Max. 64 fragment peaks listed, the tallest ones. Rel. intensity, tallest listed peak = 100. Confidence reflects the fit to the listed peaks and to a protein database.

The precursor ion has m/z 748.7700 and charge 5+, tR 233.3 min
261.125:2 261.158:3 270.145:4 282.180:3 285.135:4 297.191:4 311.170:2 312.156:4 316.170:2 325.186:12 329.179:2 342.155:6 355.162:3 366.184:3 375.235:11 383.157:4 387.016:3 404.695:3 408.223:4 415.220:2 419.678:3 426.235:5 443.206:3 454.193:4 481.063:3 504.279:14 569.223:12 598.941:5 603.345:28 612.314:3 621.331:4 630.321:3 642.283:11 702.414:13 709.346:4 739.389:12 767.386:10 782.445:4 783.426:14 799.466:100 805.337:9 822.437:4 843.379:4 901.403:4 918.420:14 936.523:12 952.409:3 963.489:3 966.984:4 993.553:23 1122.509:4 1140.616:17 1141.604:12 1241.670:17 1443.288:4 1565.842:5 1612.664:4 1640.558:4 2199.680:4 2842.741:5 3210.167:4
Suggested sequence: (ac)-MLDSGADYLHLDVM(ox)DGHFVPNITFGHPVVESLR (medium, 65%) or (ac)-M(ox)LDSGADYLHLDVMDGHFVPNITFGHPVVESLR (very low, 20%)
Precursor neutral mass: 3738.814 Da
Peak identities (best match):
HF internal: 285.14
VPN internal: 311.17
PNI internal: 325.19
NIT internal: 329.18
GHF internal: 342.16
y3: 375.24
VVES internal: 415.22
PNIT internal: 426.24
TFGH internal: 443.21
y4: 504.28
y5: 603.35
y11^2: 621.33
PNITFG internal: 630.32
y6: 702.41
y7-17: 782.45
y14^2: 783.43
y7: 799.47
y8: 936.52
y9: 993.55
y10: 1140.62
y11: 1241.67
y14: 1565.84

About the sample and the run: Biological source: Homo sapiens. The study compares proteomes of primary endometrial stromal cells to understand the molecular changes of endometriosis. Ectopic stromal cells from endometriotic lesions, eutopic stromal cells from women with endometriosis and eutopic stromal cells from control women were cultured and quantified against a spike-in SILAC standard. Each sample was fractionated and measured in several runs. Recorded for this sample: method: SILAC spike-in standard, Q Exactive LC-MS/MS. Protease used: trypsin. MS2 fragmentation method: HCD.